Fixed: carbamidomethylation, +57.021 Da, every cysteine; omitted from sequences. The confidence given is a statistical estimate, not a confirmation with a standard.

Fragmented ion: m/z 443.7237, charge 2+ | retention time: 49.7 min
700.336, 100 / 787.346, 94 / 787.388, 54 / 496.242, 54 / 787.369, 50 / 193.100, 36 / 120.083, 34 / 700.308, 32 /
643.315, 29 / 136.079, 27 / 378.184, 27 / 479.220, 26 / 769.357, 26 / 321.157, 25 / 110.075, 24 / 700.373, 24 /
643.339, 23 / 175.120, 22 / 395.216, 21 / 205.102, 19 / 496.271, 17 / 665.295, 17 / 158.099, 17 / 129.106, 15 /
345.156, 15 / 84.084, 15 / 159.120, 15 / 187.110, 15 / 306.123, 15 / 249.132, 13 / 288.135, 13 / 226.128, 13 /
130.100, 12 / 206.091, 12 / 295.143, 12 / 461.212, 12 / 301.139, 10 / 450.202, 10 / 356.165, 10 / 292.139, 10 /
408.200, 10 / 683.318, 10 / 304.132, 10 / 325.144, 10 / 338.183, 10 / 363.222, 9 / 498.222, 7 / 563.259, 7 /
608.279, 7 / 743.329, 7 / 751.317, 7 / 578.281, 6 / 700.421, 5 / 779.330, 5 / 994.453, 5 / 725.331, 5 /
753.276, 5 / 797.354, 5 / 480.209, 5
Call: VSGFTGYR (confidence 0.99)
PTMs: none
Calculated mass: 885.4345 Da
Explained intensity: 39%
Species: Helicobacter pylori
Order not shown by the fragments: T5-G6
Peak assignments: 175.120 -> y_1, 338.183 -> y_2, 496.242 -> y_4, 643.315 -> y_5, 700.336 -> y_6, 787.369 -> y_7, 187.110 -> b_2, 321.157 -> y_2-NH3, 378.184 -> y_3-NH3, 479.220 -> y_4-NH3, 683.318 -> y_6-NH3, 769.357 -> y_7-H2O, 120.083 -> immonium F, 136.079 -> immonium Y

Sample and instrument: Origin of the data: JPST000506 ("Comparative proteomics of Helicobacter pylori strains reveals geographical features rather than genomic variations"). Recorded for this sample: organism: Helicobacter pylori. Cleaved with trypsin.